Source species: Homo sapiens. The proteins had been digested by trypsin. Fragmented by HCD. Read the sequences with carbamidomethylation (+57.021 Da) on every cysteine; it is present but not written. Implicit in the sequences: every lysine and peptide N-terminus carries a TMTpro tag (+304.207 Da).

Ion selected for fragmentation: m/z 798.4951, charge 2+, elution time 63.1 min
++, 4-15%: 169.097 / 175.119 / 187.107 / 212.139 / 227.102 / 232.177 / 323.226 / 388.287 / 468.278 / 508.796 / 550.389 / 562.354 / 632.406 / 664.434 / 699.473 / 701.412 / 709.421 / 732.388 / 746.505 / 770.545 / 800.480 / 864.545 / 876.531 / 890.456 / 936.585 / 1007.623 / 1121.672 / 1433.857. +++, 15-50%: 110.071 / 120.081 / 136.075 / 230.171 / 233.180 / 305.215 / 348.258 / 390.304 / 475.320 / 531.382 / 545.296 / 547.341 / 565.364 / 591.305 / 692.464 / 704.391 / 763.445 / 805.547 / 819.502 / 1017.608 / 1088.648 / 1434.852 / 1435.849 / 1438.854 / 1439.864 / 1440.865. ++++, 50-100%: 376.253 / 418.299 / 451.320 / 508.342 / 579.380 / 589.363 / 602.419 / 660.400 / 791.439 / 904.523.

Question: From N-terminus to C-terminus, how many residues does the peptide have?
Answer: It contains 10 residues.

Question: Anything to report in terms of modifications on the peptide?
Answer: No modifications to list.

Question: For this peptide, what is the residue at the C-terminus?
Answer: K = lysine.

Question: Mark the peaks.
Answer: 451.320 y1 +K; 508.342 y2 +G; 579.380 y3 +A; 692.464 y4 +L; 805.547 y5 +I; 936.585 y6 +M; 1007.623 y7 +A; 1121.672 y8 +N; 376.253 b1 +A; 475.320 b2 +V; 589.363 b3 +N; 660.400 b4 +A; 791.439 b5 +M; 904.523 b6 +I; 1017.608 b7 +L; 1088.648 b8 +A; 562.354 y3-NH3; 348.258 a1; 632.406 a4; 763.445 a5; 876.531 a6; 305.215 intact tag

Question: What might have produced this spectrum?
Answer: AVNAMILAGK
Est. probability: 99%